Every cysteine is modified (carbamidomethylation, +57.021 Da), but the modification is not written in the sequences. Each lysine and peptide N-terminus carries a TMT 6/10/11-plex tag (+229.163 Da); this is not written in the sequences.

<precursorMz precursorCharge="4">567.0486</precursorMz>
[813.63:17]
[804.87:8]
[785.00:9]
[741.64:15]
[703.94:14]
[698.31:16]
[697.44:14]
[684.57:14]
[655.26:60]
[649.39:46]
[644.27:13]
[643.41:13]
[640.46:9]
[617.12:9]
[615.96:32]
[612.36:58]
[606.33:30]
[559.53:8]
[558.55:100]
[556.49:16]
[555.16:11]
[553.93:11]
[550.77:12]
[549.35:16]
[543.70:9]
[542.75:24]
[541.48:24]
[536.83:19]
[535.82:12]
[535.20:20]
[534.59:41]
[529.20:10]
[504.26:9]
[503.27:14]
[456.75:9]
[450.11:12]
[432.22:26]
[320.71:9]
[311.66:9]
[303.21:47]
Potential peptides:
1. SVSHGSNHTQKPDEQR (near certain, 99%)
Elemental formula: C88[13C]8H155N29[15N]2O32
Error: -0.5 ppm
Matched intensity: 41%
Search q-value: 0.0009
Residues the ladder does not order: S1-S3, T9-K11, P12-D13, Q15-R16
Identified fragments: 303.21 y2, 320.71 b4²⁺, 432.22 y3, 503.27 b3, 529.20 y4-H2O, 612.36 b13³⁺ or a4, 615.96 y8²⁺, 640.46 b4, 644.27 y5, 655.26 b14³⁺, 684.57 y9²⁺, 697.44 b5, 741.64 y10²⁺, 785.00 y11²⁺, 813.63 y12²⁺

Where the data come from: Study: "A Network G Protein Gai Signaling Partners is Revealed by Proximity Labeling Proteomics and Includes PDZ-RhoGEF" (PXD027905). The sample is from Homo sapiens. Protease used: trypsin. Instrument = Orbitrap Fusion; fragmentation = CID. MS2 resolution: low (0.5 m/z tolerance).